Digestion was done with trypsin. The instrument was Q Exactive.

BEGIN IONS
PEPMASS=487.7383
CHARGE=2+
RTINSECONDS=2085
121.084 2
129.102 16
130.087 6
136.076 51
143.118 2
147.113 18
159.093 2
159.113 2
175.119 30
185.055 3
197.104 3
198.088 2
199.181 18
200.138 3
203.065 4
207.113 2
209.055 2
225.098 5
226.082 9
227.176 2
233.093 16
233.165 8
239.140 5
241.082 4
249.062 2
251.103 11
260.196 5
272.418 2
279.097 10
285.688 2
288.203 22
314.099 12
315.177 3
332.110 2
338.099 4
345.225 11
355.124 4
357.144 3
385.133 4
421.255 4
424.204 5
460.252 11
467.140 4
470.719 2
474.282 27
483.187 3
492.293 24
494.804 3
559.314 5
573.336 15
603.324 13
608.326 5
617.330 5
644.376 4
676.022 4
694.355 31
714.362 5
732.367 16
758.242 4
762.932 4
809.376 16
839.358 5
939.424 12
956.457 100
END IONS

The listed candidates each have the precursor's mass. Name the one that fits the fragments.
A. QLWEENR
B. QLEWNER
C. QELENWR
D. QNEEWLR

Option D.

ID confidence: very strong, 98%
Explained peaks: 175.119 = y(1), 288.203 = y(2), 474.282 = y(3), 603.324 = y(4), 732.367 = y(5), 714.362 = y(5)-H2O, 225.098 = b(2)-H2O, 226.082 = b(2)-NH3, 355.124 = b(3)-NH3, 483.187 = b(4)-H2O, 159.093 = Imm-W
Apparently also in the isolation window: YDSDAFVR, 2+, precursor 486.72. Ions: 279.097 = b(2), 421.255 = y(3), 492.293 = y(4), 694.355 = y(6), 809.376 = y(7)